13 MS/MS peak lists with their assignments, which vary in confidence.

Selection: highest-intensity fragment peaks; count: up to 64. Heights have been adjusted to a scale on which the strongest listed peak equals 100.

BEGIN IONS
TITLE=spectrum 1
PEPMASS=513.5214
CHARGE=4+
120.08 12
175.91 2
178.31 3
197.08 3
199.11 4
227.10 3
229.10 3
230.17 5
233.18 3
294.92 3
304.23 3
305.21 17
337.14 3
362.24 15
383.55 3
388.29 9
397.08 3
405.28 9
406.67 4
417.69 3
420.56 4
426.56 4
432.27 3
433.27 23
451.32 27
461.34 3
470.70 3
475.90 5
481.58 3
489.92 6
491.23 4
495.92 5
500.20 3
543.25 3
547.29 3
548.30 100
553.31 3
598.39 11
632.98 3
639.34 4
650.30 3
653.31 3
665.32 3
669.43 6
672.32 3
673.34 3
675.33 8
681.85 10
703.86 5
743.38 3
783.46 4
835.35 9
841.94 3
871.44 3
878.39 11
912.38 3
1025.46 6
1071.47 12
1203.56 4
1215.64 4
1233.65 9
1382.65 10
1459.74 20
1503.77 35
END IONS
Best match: [TMTpro]-GADPEETILNAFK[TMTpro] with a calcium ion in place of two protons (+37.947 Da) (unlocalised), 0.90
Identified fragments: 120.08 -> Imm-F | 199.11 -> PE-CO internal | 227.10 -> PE internal | 305.21 -> cleaved tag | 362.24 -> b1 | 405.28 -> a2 | 433.27 -> b2 | 451.32 -> y1 | 548.30 -> b3 | 598.39 -> y2 | 639.34 -> y8++ | 669.43 -> y3 | 703.86 -> y9++ | 743.38 -> y10-H2O++ | 783.46 -> y4 | 1382.65 -> b10 | 1503.77 -> y10

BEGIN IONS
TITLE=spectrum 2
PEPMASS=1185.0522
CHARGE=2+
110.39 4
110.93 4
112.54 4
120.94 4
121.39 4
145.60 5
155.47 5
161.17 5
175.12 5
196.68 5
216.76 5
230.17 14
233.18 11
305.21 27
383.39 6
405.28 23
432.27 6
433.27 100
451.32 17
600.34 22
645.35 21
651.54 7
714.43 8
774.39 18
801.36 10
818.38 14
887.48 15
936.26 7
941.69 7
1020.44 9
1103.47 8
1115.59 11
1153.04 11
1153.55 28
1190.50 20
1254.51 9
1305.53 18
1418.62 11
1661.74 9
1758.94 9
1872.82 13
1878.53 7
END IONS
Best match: [+304.2071]-QPDELLDSM[+15.9949]SDW[+31.9898]C[+45.9877]K[+304.2071], 0.40
Identified fragments: 305.21 -> cleaved tag | 405.28 -> a1 | 433.27 -> b1 | 451.32 -> y1 | 645.35 -> b3 | 774.39 -> b4 | 801.36 -> y3-NH3 | 818.38 -> y3 | 887.48 -> b5 | 1020.44 -> y5 | 1103.47 -> y6-CH4SO | 1115.59 -> b7 | 1153.04 -> p-CH4SO++ | 1153.55 -> p-CH4SO++ 13C | 1254.51 -> y7 | 1305.53 -> y8-CH4SO | 1418.62 -> y9-CH4SO | 1872.82 -> y13-CH4SO

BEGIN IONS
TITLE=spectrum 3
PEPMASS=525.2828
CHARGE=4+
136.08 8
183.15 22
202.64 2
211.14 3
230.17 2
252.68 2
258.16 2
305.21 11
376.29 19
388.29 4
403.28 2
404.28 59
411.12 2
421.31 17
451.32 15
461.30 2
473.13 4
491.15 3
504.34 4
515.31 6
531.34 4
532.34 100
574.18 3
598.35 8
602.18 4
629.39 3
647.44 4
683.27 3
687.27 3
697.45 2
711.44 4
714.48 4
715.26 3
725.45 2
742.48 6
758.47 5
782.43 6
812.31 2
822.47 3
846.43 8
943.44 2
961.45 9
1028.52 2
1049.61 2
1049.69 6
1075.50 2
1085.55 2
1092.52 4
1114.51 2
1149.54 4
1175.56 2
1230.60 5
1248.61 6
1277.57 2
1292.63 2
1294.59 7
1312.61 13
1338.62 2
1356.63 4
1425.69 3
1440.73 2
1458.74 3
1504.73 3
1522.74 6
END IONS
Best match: [TMTpro]-VQPIYGGTNEIM[Oxidation]K[TMTpro] + an aluminium ion in place of three protons (+23.958 Da) (site open), 0.90
Identified fragments: 136.08 -> Imm-Y | 183.15 -> PI-CO internal | 211.14 -> PI internal | 305.21 -> cleaved tag | 376.29 -> a1 | 404.28 -> b1 | 451.32 -> y1 | 504.34 -> a2 | 515.31 -> b2-NH3 | 532.34 -> b2 | 598.35 -> y2 | 629.39 -> b3 | 647.44 -> y3-CH4SO | 711.44 -> y3 | 714.48 -> a4 | 725.45 -> b4-NH3 | 742.48 -> b4 | 846.43 -> y4-H2O | 961.45 -> y5-NH3 | 1175.56 -> y8-H2O | 1292.63 -> y9-CH4SO | 1338.62 -> y9-H2O | 1356.63 -> y9

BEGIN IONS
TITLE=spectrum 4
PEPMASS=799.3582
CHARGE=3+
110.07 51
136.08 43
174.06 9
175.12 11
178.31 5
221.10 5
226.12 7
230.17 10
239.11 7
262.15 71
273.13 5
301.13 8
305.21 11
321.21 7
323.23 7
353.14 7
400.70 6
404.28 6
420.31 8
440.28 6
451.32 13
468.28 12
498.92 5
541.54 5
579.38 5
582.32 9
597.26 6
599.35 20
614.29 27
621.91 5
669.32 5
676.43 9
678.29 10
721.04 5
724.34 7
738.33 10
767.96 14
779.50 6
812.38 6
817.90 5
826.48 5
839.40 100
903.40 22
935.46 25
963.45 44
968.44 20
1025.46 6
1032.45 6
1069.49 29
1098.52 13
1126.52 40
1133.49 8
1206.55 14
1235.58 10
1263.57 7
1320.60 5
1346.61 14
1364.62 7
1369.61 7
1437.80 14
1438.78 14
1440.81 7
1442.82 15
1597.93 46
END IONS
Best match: [TMTpro]-YNW[Dioxidation]YYHTEPQP[Oxidation]GMDSR, 0.65; or [TMTpro]-YNW[Dioxidation]YYHTEPQPGM[Oxidation]DSR, 0.25
Positional isomers that this scan does not fully resolve.
Identified fragments (best match): 110.07 -> Imm-H | 136.08 -> Imm-Y | 175.12 -> y1 | 262.15 -> y2 | 305.21 -> cleaved tag | 440.28 -> a1 | 468.28 -> b1 | 582.32 -> b2 | 678.29 -> y6 | 738.33 -> b8-H2O++ | 903.40 -> y8 | 935.46 -> a4 | 963.45 -> b4 | 1032.45 -> y9 | 1098.52 -> a5 | 1126.52 -> b5 | 1133.49 -> y10 | 1235.58 -> a6 | 1263.57 -> b6 | 1346.61 -> b7-H2O | 1364.62 -> b7

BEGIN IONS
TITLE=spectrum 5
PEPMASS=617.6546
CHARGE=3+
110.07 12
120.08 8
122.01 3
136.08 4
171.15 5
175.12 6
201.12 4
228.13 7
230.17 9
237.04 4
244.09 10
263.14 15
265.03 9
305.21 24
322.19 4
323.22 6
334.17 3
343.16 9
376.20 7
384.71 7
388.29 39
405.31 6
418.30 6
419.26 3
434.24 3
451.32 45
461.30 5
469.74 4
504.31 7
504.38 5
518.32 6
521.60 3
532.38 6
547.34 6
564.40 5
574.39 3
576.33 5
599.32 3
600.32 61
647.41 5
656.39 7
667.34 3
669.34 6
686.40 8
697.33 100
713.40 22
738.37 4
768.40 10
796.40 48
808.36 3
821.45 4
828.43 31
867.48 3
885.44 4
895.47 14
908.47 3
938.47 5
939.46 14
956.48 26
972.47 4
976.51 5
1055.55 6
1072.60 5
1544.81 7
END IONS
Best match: C[+45.9877]DK[+304.2071]VVQDLC[+45.9877]K[+304.2071], 0.90
Identified fragments: 122.01 -> a1 | 228.13 -> VQ internal | 237.04 -> a2 | 244.09 -> QD internal | 265.03 -> b2 | 305.21 -> cleaved tag | 343.16 -> VQD internal | 451.32 -> y1 | 469.74 -> y5-H2O++ | 504.38 -> K[+304.2071]V-CO internal | 532.38 -> K[+304.2071]V internal | 600.32 -> y2 | 647.41 -> DK[+304.2071]V internal | 669.34 -> a3 | 697.33 -> b3 | 713.40 -> y3 | 768.40 -> a4 | 796.40 -> b4 | 828.43 -> y4 | 867.48 -> a5 | 895.47 -> b5 | 938.47 -> y5-H2O | 939.46 -> y5-NH3 | 956.48 -> y5 | 1055.55 -> y6

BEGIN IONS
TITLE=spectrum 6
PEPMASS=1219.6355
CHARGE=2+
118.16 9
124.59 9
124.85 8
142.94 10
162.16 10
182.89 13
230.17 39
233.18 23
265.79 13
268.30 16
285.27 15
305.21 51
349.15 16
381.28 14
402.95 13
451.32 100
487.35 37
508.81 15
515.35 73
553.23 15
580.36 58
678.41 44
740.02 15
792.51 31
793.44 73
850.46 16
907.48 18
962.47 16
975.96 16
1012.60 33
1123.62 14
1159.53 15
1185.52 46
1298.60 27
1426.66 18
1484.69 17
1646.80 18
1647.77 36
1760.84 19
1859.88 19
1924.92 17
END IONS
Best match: [+304.2071]-PIYDGGC[+45.9877]EIQGYIVEK[+304.2071], 0.90
Identified fragments: 305.21 -> cleaved tag | 349.15 -> QGY internal | 451.32 -> y1 | 487.35 -> a2 | 515.35 -> b2 | 580.36 -> y2 | 678.41 -> b3 | 792.51 -> y4 | 793.44 -> b4 | 850.46 -> b5 | 907.48 -> b6 | 1012.60 -> y6 | 1123.62 -> y7-NH3 | 1185.52 -> b8 | 1298.60 -> b9 | 1426.66 -> b10 | 1760.84 -> y13

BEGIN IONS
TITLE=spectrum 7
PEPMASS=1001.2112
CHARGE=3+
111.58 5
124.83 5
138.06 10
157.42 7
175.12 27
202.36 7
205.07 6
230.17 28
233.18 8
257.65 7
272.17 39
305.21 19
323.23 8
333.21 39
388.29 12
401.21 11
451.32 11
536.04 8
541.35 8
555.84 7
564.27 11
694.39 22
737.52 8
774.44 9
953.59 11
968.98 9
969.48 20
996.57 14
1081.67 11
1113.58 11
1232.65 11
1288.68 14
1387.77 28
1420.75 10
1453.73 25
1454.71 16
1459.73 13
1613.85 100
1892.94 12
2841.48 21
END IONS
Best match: [TMTpro]-K[TMTpro]TDGVYDPVEYEK[TMTpro]YPER at M+1, 0.99
Identified fragments: 175.12 -> y1 | 305.21 -> cleaved tag | 401.21 -> y3 | 564.27 -> y4 | 694.39 -> b7++ | 737.52 -> b1 | 953.59 -> b3 | 996.57 -> y5 | 1288.68 -> y7 | 1387.77 -> b7 | 1613.85 -> y10

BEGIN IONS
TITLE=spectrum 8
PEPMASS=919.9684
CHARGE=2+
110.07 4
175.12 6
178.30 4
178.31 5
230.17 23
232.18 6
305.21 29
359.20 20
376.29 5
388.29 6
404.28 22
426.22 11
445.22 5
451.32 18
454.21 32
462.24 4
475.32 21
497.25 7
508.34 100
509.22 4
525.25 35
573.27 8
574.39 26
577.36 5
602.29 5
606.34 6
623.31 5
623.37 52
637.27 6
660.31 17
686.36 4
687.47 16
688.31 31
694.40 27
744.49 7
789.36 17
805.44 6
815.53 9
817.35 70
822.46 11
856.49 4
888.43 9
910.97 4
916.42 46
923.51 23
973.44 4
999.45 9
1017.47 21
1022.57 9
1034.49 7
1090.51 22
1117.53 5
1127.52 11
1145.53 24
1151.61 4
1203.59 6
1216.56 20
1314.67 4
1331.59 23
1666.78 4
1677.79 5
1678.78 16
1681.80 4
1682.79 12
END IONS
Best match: [+304.2071]-C[+45.9877]AYEVTQAN[+0.9840]GK[+304.2071], 0.90
Identified fragments: 305.21 -> cleaved tag | 426.22 -> a1 | 451.32 -> y1 | 454.21 -> b1 | 497.25 -> a2 | 508.34 -> y2 | 525.25 -> b2 | 606.34 -> y3-NH3 | 623.37 -> y3 | 660.31 -> a3 | 688.31 -> b3 | 694.40 -> y4 | 789.36 -> a4 | 805.44 -> y5-NH3 | 817.35 -> b4 | 822.46 -> y5 | 888.43 -> a5 | 916.42 -> b5 | 923.51 -> y6 | 999.45 -> b6-H2O | 1017.47 -> b6 | 1022.57 -> y7 | 1117.53 -> a7 | 1127.52 -> b7-H2O | 1145.53 -> b7 | 1151.61 -> y8 | 1216.56 -> b8 | 1314.67 -> y9 | 1331.59 -> b9

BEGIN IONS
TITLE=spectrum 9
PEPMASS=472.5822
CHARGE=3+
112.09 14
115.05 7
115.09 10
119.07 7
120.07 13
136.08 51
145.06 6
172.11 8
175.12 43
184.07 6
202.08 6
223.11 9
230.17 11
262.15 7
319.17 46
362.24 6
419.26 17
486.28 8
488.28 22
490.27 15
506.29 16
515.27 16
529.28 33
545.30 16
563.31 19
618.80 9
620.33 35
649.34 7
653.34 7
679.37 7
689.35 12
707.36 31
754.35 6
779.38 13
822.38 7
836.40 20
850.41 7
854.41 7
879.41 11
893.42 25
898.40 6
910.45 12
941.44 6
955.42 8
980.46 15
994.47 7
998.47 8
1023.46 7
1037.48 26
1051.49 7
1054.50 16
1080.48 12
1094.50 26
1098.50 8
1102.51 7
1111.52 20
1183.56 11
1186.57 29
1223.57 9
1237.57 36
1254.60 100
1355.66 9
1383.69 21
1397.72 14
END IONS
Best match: [TMTpro]-GGSGGSYGR[Methyl]GSR, 0.85
Identified fragments: 112.09 -> Imm-R-NH3 | 115.05 -> GG internal | 136.08 -> Imm-Y | 145.06 -> GS internal | 175.12 -> y1 | 184.07 -> GSG-H2O internal | 202.08 -> GSG internal | 262.15 -> y2 | 319.17 -> y3 | 362.24 -> b1 | 419.26 -> b2 | 488.28 -> b3-H2O | 506.29 -> b3 | 529.28 -> y5-NH3 | 545.30 -> b4-H2O | 563.31 -> b4 | 620.33 -> b5 | 679.37 -> a6 | 689.35 -> b6-H2O | 707.36 -> b6 | 779.38 -> y7-NH3 | 836.40 -> y8-NH3 | 893.42 -> y9-NH3 | 910.45 -> y9 | 980.46 -> y10-NH3 | 1037.48 -> y11-NH3 | 1054.50 -> y11

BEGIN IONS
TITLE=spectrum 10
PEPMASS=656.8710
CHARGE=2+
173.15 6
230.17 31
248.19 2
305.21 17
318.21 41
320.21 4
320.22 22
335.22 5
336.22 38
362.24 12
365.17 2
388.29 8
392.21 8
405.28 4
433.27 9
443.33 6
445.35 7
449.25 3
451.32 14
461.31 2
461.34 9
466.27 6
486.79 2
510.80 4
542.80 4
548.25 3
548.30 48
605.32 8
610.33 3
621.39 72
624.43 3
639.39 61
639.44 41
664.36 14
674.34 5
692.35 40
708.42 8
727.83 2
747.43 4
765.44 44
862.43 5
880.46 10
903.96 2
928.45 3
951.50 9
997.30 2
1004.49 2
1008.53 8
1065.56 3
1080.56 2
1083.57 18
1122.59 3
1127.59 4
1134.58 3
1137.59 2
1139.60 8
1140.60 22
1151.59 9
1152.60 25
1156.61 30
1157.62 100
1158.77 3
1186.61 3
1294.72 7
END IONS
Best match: [TMTpro]-GADGSP[Oxidation]GK[TMTpro], 0.75
Identified fragments: 305.21 -> cleaved tag | 362.24 -> b1 | 405.28 -> a2 | 433.27 -> b2 | 451.32 -> y1 | 548.30 -> b3 | 605.32 -> b4 | 621.39 -> y3 | 664.36 -> a5 | 674.34 -> b5-H2O | 692.35 -> b5 | 708.42 -> y4 | 747.43 -> y5-H2O | 765.44 -> y5 | 862.43 -> b7 | 951.50 -> y7

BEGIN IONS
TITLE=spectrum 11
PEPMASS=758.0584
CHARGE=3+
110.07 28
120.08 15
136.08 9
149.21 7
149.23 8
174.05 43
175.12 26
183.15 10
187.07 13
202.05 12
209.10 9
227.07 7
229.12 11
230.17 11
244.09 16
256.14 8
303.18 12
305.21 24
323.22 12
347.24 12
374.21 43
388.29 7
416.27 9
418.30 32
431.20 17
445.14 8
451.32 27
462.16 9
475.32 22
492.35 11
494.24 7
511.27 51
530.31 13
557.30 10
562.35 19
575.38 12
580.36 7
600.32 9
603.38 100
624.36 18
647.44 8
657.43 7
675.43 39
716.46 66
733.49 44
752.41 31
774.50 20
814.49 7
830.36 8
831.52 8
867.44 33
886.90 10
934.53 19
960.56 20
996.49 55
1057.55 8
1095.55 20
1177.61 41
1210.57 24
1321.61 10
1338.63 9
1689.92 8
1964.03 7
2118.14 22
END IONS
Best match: [TMTpro]-LGQLW[Dioxidation]QDVEDQLHAQR, 0.90
Identified fragments: 110.07 -> Imm-H | 175.12 -> y1 | 209.10 -> HA internal | 229.12 -> VE internal | 244.09 -> QD internal | 256.14 -> y4++ | 303.18 -> y2 | 305.21 -> cleaved tag | 374.21 -> y3 | 418.30 -> b1 | 462.16 -> W[Dioxidation]QD internal | 475.32 -> b2 | 494.24 -> y4-NH3 | 511.27 -> y4 | 575.38 -> a3 | 603.38 -> b3 | 624.36 -> y5 | 716.46 -> b4 | 752.41 -> y6 | 867.44 -> y7 | 934.53 -> b5 | 996.49 -> y8 | 1095.55 -> y9 | 1177.61 -> b7 | 1210.57 -> y10 | 1321.61 -> y11-NH3 | 1338.63 -> y11

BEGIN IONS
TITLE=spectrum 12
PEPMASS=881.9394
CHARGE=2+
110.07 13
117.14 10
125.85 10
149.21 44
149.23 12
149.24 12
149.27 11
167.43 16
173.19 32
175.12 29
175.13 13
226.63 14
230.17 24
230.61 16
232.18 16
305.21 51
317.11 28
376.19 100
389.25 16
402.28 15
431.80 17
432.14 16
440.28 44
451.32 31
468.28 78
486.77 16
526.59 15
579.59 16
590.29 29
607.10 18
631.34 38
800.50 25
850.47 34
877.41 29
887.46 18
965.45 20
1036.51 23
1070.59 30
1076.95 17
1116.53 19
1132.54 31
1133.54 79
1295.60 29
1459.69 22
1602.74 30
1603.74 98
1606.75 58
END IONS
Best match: [TMTpro]-YYPASPW[Trp->Kynurenin]VDNSR, 0.85
Identified fragments: 175.12 -> y1 | 305.21 -> cleaved tag | 376.19 -> y3 | 440.28 -> a1 | 468.28 -> b1 | 590.29 -> y5 | 631.34 -> b2 | 877.41 -> y7 | 1132.54 -> y10 | 1295.60 -> y11

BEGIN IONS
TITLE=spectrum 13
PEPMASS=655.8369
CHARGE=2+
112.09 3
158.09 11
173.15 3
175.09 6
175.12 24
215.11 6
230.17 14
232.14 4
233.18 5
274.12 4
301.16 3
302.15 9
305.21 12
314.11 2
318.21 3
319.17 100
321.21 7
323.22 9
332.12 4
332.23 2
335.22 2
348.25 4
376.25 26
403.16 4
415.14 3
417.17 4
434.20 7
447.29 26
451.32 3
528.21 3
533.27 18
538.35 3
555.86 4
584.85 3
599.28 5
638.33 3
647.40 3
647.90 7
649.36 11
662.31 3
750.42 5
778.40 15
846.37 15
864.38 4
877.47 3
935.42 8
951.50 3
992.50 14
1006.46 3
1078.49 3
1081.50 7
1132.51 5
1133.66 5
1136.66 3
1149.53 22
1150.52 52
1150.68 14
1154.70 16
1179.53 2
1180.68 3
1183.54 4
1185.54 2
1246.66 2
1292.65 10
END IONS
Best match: [TMTpro]-AAW[Oxidation]EVDSGR, 0.90
Identified fragments: 112.09 -> Imm-R-NH3 | 158.09 -> y1-NH3 | 175.12 -> y1 | 215.11 -> y2-NH3 | 232.14 -> y2 | 274.12 -> AW[Oxidation] internal | 301.16 -> y3-H2O | 302.15 -> y3-NH3 | 305.21 -> cleaved tag | 314.11 -> W[Oxidation]E-H2O internal | 319.17 -> y3 | 332.12 -> W[Oxidation]E internal | 348.25 -> a1 | 376.25 -> b1 | 403.16 -> AW[Oxidation]E internal | 417.17 -> y4-NH3 | 434.20 -> y4 | 447.29 -> b2 | 533.27 -> y5 | 649.36 -> b3 | 662.31 -> y6 | 778.40 -> b4 | 846.37 -> y7-H2O | 864.38 -> y7 | 877.47 -> b5 | 935.42 -> y8 | 992.50 -> b6

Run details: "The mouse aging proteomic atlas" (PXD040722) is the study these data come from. The sample originates from Mus musculus. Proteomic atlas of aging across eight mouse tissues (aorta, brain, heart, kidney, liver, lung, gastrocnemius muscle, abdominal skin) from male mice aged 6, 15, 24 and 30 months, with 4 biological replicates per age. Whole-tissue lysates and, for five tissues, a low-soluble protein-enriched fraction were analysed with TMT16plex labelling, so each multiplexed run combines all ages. Digestion: trypsin. The instrument was Orbitrap Fusion Lumos.